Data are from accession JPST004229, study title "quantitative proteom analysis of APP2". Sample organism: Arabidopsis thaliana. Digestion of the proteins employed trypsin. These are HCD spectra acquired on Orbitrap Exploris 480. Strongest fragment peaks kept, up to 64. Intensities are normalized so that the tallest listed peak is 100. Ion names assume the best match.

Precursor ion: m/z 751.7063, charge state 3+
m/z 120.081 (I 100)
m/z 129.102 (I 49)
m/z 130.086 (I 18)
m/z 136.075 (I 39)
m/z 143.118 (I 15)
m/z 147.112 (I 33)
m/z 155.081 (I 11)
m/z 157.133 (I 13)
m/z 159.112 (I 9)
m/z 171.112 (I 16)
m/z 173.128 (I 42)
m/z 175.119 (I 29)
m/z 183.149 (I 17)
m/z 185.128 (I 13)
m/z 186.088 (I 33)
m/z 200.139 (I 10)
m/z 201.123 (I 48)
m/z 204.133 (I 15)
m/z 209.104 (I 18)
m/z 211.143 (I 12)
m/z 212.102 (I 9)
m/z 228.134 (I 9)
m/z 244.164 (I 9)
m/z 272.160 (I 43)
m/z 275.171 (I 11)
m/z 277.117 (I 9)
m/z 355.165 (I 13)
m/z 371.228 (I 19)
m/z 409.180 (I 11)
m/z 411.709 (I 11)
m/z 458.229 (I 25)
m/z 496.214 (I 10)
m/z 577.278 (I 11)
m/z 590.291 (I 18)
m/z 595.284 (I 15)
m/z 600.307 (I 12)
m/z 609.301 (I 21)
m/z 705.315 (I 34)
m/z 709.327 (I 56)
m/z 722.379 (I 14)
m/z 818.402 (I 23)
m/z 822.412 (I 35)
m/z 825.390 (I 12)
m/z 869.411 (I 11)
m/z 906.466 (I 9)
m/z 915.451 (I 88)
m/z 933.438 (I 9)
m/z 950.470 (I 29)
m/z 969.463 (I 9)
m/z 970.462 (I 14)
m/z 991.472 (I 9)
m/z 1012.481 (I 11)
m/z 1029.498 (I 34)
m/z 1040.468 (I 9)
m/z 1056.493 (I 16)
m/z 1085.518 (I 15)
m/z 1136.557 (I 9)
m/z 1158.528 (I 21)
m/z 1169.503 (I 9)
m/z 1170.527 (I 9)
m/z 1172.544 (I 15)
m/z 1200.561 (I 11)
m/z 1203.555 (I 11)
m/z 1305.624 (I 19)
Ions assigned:
| m/z | ion |
|---|---|
| 129.10 | y1-H2O |
| 201.12 | b2 |
| 272.16 | b3 |
| 173.13 | a2 |
| 136.08 | immonium Y |
| 147.11 | y1 |
| 609.30 | y6 |
| 371.23 | b4 |
| 130.09 | y1-NH3 |
| 204.13 | y2 |
| 970.46 | y9 |
| 722.38 | y7 |
| 275.17 | y3 |
| 869.41 | y8 |
| 1200.56 | y11 |
| 1136.56 | y11-CH4SO |
| 933.44 | y18-NH3(2+) |
| 991.47 | y19(2+) |
| 906.47 | y9-CH4SO |
| 244.16 | a3 |
Call: TVAVIGPNSDVTETM(ox)IGNYAGK
Certainty: very strong, 99%
Monoisotopic mass: 2252.0995 Da | Bond coverage: 11 of 21 | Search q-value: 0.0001 | Order not shown by the fragments: T1-V2, I5-V11, T12-E13, G17-Y19
Likely co-fragmented peptide: AHAESVNLQFENPLDENTAR [z=3] - y1 175.12, b2 209.10, b4 409.18, b5 496.21, y5 590.29, b6 595.28, y6 705.32, b7 709.33, y7 818.40, b8 822.41, y8 915.45, b9 950.47, y9 1029.50, y10 1158.53